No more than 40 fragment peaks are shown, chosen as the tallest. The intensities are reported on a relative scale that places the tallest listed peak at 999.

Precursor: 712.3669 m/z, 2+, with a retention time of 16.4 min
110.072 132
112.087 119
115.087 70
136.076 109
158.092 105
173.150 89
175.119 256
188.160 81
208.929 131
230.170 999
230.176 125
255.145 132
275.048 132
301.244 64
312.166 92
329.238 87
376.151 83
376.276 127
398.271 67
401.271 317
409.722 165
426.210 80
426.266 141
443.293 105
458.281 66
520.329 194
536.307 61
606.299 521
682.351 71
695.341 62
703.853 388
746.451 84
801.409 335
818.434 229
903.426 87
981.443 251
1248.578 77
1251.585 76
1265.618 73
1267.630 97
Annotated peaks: y1+ = 175.119, y5+ = 606.299, y8+ = 981.443, b2+ = 443.293, b5+ = 818.434, b5++ = 409.722, y1-NH3+ = 158.092, y2-NH3+ = 255.145, y3-NH3+ = 312.166, y4-NH3+ = 426.210, b2-NH3+ = 426.266, b5-NH3+ = 801.409, prec-NH3++ = 703.853, int. PYD = 376.151, immonium R-NH3 = 112.087, immonium Y = 136.076, whole tag = 230.170
Possible peptides:
#1 (tmt)-GRPYDYNGPR (good)
Formula: C60[13C]4H95N18[15N]O18 | Calculated mass: 1422.7207 Da | Bond coverage: 3 of 9 | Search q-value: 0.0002 | Observed mass: 1422.719 Da

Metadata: The sample originates from Homo sapiens. The sample: run type: fraction series; material: cells; fraction: 2. The protease here was trypsin. Spectra from Q Exactive HF, fragmentation method HCD.